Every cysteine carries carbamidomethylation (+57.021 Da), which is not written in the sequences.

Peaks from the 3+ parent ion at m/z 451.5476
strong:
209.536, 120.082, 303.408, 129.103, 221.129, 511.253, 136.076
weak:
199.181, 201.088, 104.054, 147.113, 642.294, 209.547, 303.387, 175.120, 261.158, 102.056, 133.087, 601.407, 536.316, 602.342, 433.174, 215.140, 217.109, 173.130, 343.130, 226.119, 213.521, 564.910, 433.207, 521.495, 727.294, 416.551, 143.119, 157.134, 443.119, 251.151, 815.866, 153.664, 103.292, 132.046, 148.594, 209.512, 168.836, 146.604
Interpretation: TFSDFLMSYNK, probability 90%
Elemental formula: C62H89N13O19S | Precursor mass error: +6.7 ppm | Bonds covered: 4 of 10 | From protein: Mitochondrial import inner membrane translocase subunit Tim9 (Tim9a, Q9VYD7) | Precursor neutral mass: 1351.621 Da
Fragment ions: [(104.054, "Imm-M"), (120.082, "Imm-F"), (129.103, "y(1)-H2O"), (136.076, "Imm-Y"), (147.113, "y(1)"), (221.129, "a(2)"), (261.158, "y(2)"), (433.174, "b(4)-H2O"), (511.253, "y(4)"), (642.294, "y(5)")]

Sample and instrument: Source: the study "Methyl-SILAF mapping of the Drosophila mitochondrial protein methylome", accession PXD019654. Taxonomy: Drosophila melanogaster. The proteins were cleaved with trypsin. The spectra were recorded with HCD fragmentation.